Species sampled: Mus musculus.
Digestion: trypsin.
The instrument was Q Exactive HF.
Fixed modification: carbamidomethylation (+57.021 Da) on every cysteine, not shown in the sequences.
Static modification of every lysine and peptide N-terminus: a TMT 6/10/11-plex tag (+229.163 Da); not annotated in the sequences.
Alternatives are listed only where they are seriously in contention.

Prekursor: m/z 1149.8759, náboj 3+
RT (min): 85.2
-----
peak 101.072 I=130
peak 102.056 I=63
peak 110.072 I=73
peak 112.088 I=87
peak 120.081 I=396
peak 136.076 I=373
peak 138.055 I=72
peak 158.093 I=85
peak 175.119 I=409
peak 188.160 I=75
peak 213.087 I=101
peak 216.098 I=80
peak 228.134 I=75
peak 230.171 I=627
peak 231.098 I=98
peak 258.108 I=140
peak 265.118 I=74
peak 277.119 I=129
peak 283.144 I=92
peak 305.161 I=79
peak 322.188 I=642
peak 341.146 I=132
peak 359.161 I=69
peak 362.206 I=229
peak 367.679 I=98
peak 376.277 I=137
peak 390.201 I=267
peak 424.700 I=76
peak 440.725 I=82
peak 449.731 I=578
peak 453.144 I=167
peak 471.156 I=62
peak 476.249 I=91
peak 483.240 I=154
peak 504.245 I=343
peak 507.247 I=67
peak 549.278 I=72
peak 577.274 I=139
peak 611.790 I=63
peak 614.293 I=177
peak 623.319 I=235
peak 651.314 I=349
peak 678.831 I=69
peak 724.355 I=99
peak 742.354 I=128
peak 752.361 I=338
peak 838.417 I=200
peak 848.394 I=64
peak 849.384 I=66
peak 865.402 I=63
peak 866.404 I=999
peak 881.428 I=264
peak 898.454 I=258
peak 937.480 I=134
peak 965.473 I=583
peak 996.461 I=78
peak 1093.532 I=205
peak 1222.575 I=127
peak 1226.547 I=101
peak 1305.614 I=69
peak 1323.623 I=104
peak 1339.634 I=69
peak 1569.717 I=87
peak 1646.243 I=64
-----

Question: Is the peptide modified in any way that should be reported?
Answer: None.

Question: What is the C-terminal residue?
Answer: Arginine, i.e. R.

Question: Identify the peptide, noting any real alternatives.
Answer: CNFTNVQETYFEVTELTEDQRYEFR
Confidence: 0.99

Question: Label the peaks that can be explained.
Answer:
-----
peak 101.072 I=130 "immonium Q"
peak 102.056 I=63 "immonium E"
peak 110.072 I=73 "unassigned"
peak 112.088 I=87 "immonium R-NH3"
peak 120.081 I=396 "immonium F"
peak 136.076 I=373 "immonium Y"
peak 138.055 I=72 "unassigned"
peak 158.093 I=85 "y1-NH3"
peak 175.119 I=409 "y1"
peak 188.160 I=75 "unassigned"
peak 213.087 I=101 "int ET-H2O"
peak 216.098 I=80 "int TN"
peak 228.134 I=75 "int VQ"
peak 230.171 I=627 "intact tag"
peak 231.098 I=98 "int ET"
peak 258.108 I=140 "int QE"
peak 265.118 I=74 "int TY"
peak 277.119 I=129 "int FE"
peak 283.144 I=92 "unassigned"
peak 305.161 I=79 "y2-NH3"
peak 322.188 I=642 "y2"
peak 341.146 I=132 "unassigned"
peak 359.161 I=69 "unassigned"
peak 362.206 I=229 "a1"
peak 367.679 I=98 "unassigned"
peak 376.277 I=137 "unassigned"
peak 390.201 I=267 "b1"
peak 424.700 I=76 "unassigned"
peak 440.725 I=82 "y6-H2O^2+"
peak 449.731 I=578 "y6^2+"
peak 453.144 I=167 "unassigned"
peak 471.156 I=62 "unassigned"
peak 476.249 I=91 "a2"
peak 483.240 I=154 "unassigned"
peak 504.245 I=343 "b2"
peak 507.247 I=67 "y7^2+"
peak 549.278 I=72 "unassigned"
peak 577.274 I=139 "int QRYE"
peak 611.790 I=63 "unassigned"
peak 614.293 I=177 "y4"
peak 623.319 I=235 "a3"
peak 651.314 I=349 "b3"
peak 678.831 I=69 "y10^2+"
peak 724.355 I=99 "unassigned"
peak 742.354 I=128 "unassigned"
peak 752.361 I=338 "b4"
peak 838.417 I=200 "unassigned"
peak 848.394 I=64 "b5-H2O"
peak 849.384 I=66 "b5-NH3"
peak 865.402 I=63 "unassigned"
peak 866.404 I=999 "b5"
peak 881.428 I=264 "y6-NH3"
peak 898.454 I=258 "y6"
peak 937.480 I=134 "a6"
peak 965.473 I=583 "b6"
peak 996.461 I=78 "y7-NH3"
peak 1093.532 I=205 "b7"
peak 1222.575 I=127 "b8"
peak 1226.547 I=101 "y9-NH3"
peak 1305.614 I=69 "b9-H2O"
peak 1323.623 I=104 "b9"
peak 1339.634 I=69 "y10-NH3"
peak 1569.717 I=87 "y12-NH3"
peak 1646.243 I=64 "unassigned"
-----

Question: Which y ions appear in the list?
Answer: y1, y2, y4, y6, y7 and y10.

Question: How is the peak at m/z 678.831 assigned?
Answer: m/z 678.831 is assigned as y10^2+, that is, the last 10 residues (LTEDQRYEFR), charge 2+.

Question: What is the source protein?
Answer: Titin (Ttn, A2ASS6), residues 27523 to 27547.